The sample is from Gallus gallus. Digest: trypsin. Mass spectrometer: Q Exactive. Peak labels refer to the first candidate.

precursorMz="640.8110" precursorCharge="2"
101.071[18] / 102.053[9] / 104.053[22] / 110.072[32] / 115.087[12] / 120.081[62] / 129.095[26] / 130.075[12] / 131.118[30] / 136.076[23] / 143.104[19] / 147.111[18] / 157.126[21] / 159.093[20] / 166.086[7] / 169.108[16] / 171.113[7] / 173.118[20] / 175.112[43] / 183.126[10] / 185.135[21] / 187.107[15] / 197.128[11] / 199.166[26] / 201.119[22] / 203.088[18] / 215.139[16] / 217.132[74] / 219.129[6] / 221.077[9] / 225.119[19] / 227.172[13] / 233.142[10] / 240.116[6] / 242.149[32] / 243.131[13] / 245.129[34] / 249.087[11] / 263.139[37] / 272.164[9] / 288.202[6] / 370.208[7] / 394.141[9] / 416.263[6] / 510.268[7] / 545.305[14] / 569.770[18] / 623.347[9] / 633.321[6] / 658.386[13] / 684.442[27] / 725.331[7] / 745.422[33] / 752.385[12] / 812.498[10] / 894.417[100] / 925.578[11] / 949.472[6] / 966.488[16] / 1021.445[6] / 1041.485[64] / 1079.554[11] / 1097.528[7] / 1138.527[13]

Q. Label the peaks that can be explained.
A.
| m/z | ion |
|---|---|
| 101.07 | Imm-Q |
| 115.09 | a2 |
| 120.08 | Imm-F |
| 288.20 | y2 |
| 416.26 | y3 |
| 545.31 | y4 |
| 569.77 | y9 2+ |
| 658.39 | y5 |
| 745.42 | y6 |
| 894.42 | y7 |
| 1041.49 | y8 |
| 1138.53 | y9 |

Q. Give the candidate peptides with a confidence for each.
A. AAPFC(+45.99)SLEQLR [99%]

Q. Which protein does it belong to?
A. DH domain-containing protein (A0A8V0WZG3), residues 38 to 48 (not unique: other genes encoding it, 2).

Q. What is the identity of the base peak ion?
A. At m/z 894.417 the ion is y7, which denotes the last 7 residues (CSLEQLR), charge 1+.

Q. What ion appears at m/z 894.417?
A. You are looking at y7 at m/z 894.417, which corresponds to the last 7 residues (CSLEQLR), charge 1+.

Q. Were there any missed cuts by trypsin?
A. No missed cleavages.